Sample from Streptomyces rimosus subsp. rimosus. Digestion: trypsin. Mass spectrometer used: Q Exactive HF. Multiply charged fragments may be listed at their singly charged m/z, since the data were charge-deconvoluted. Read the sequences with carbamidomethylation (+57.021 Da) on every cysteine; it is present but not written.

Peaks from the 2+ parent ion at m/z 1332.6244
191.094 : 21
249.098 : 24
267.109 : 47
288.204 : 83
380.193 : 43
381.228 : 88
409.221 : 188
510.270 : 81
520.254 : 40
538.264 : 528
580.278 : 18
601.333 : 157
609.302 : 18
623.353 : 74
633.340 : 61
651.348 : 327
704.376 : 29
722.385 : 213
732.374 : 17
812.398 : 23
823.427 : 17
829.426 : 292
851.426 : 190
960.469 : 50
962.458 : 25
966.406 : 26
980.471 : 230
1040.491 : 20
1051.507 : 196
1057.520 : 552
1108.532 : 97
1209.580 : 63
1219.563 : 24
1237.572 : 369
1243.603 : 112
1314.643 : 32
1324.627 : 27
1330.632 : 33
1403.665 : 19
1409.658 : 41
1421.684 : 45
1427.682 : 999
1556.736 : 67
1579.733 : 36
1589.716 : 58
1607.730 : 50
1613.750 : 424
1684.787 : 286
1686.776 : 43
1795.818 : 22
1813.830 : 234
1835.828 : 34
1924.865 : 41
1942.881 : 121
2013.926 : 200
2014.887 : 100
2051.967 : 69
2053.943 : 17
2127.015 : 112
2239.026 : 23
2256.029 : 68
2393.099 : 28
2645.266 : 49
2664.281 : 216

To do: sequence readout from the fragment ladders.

The precursor is at m/z 1332.6244, its charge is 2+, and its neutral mass is 2663.234 Da.

y-ion series, C-terminus onward, starting at 19.018 (water plus a proton):
y2 288.204: +269.186 = a gap, perhaps L/I + R
y? 601.333: +313.129 = residues left unassigned
y? 732.374: +131.041 = M
y? 829.426: +97.052 = P
y? 960.469: +131.043 = M
y? 1057.520: +97.051 = P
y? 1243.603: +186.083 = W
y? 1330.632: +87.029 = S
y? 1427.682: +97.050 = P
y? 1556.736: +129.054 = E
y? 1613.750: +57.014 = G
y? 1684.787: +71.037 = A
y? 1813.830: +129.043 = E
y? 1942.881: +129.051 = E
y? 2013.926: +71.045 = A
y? 2393.099: +379.173 = residues left unassigned
From the last y ion up to MH+: 271.14 = a gap, perhaps D + R

b series, N-terminal residue first, counted from a proton (1.007):
b? 409.221: +408.214 = residues left unassigned
b? 538.264: +129.043 = E
b? 651.348: +113.084 = L/I
b? 722.385: +71.037 = A
b? 851.426: +129.041 = E
b? 980.471: +129.045 = E
b? 1051.507: +71.036 = A
b? 1108.532: +57.025 = G
b? 1237.572: +129.040 = E
b? 1607.730: +370.158 = residues left unassigned
b? 1835.828: +228.098 = a gap, perhaps D + L/I, or E + V, or M + P, or N + N

Joining the ladders at b 409.221 and y 2393.099: 137.07 = H

Result: {271.14}HELAEEAGEPSWPMPM{313.129}{269.186}, incomplete where a mass is shown. Leu and Ile weigh the same, so both are written L.

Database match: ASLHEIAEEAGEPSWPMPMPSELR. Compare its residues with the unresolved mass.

The gap of 271.14 is ASL, calculated 271.153.
The gap of 313.129 is PSE, calculated 313.127.
The gap of 269.186 is LR, calculated 269.185.
Calculated mass 2663.236 Da; observed 2663.234 Da.

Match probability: 0.99
Assignments:
y2 288.20
y5 601.33
y6 732.37
y7 829.43
y8 960.47
y9 1057.52
y10 1243.60
y11 1330.63
y12 1427.68
y13 1556.74
y14 1613.75
y15 1684.79
y16 1813.83
y17 1942.88
y18 2013.93
y20 2256.03
y21 2393.10
b4 409.22
b5 538.26
b6 651.35
b7 722.39
b8 851.43
b9 980.47
b10 1051.51
b11 1108.53
b12 1237.57
b15 1607.73
b17 1835.83
y7-NH3 812.40
y9-NH3 1040.49
y16-H2O 1795.82
y17-H2O 1924.87
y20-NH3 2239.03
b5-H2O 520.25
b6-H2O 633.34
b7-H2O 704.38
b9-H2O 962.46
b12-H2O 1219.56
b15-H2O 1589.72
b16-H2O 1686.78
a4 381.23
a5 510.27
a6 623.35
a12 1209.58
int. HE-H2O 249.10
int. HE 267.11
int. LHE 380.19